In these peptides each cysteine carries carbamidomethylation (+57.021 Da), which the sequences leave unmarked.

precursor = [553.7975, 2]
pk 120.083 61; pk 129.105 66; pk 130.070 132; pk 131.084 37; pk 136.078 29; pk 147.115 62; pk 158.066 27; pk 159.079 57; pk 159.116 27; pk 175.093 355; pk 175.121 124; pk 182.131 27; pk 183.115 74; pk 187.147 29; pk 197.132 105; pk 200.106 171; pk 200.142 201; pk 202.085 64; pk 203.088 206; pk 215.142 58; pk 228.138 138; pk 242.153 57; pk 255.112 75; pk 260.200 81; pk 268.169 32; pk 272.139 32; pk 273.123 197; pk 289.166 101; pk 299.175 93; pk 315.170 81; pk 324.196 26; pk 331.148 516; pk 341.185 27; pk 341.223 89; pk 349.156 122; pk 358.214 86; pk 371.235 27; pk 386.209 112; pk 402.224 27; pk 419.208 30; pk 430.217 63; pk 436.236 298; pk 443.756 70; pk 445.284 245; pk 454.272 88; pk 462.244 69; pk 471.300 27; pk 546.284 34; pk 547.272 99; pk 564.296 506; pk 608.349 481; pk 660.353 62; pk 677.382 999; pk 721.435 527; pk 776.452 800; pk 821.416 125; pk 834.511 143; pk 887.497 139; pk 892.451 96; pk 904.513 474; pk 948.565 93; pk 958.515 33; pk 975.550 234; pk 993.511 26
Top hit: MAQVLQFNR
Posterior probability: 0.99
Mods: none
Chemical formula: C48H79N15O13S
Monoisotopic mass: 1105.5702 Da
Precursor mass error: +9.2 ppm
Intensity explained: 60%
Bonds covered: 8 of 8
Source protein: Serpin B10 (SERPINB10, P48595)
Location: 54-62
Fragment assignments: 175.12 y1 +R | 289.17 y2 +N | 436.24 y3 +F | 564.30 y4 +Q | 677.38 y5 +L | 776.45 y6 +V | 904.51 y7 +Q | 975.55 y8 +A | 203.09 b2 +MA | 331.15 b3 +Q | 430.22 b4 +V | 272.14 y2-NH3 | 419.21 y3-NH3 | 546.28 y4-H2O | 547.27 y4-NH3 | 660.35 y5-NH3 | 958.52 y8-NH3 | 175.09 a2 | 402.22 a4 | 200.11 internal-AQ | 200.14 internal-QV-CO | 228.14 internal-QV | 242.15 internal-LQ | 299.18 internal-AQV | 341.22 internal-QVL | 120.08 immonium F

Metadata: Species of origin: Homo sapiens. Fragmentation was carried out by HCD.